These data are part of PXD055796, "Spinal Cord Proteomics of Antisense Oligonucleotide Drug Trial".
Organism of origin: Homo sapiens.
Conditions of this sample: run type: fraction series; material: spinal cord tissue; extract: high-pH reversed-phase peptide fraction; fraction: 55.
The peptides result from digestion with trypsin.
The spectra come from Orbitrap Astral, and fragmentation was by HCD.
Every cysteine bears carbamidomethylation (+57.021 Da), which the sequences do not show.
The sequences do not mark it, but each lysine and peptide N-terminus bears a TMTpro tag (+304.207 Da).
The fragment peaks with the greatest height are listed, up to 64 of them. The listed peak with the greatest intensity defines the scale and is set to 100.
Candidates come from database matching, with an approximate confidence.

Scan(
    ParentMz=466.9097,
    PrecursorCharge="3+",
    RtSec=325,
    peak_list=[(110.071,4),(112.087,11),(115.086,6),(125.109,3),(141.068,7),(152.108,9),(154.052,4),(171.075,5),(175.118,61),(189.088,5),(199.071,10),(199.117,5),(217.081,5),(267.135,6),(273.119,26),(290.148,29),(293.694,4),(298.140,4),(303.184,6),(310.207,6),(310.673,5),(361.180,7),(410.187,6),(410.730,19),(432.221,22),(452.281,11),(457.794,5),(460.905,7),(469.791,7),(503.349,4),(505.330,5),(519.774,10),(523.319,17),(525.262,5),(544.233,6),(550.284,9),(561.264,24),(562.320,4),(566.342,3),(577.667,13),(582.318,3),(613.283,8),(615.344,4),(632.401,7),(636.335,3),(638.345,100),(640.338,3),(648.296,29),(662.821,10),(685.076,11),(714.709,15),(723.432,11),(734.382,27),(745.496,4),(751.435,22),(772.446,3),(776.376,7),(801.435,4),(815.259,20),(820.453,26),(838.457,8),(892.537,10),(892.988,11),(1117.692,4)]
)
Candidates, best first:
1) FADLSEAAN(+0.98)R (high, 99%)
Monoisotopic mass: 1397.7111 Da
Share of listed intensity explained: 58%
Bonds covered: 9 of 9
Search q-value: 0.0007
From protein: Vimentin (VIM, P08670)
Location: 295-304
Organism: Homo sapiens
Measured neutral mass: 1397.707 Da
Fragment assignments:
- y1, 175.118
- y2, 290.148
- y3, 361.180
- y4, 432.221
- y5, 561.264
- y6, 648.296
- b1, 452.281
- b2, 523.319
- b3, 638.345
- b4, 751.435
- b5, 838.457
- y2-NH3, 273.119
- y5-NH3, 544.233
- b5-H2O, 820.453
- a4, 723.432
- precursor-H2O+++, 460.905
- internal SE-CO, 189.088
- internal SE-H2O, 199.071
- internal SE, 217.081
- imm. R-NH3, 112.087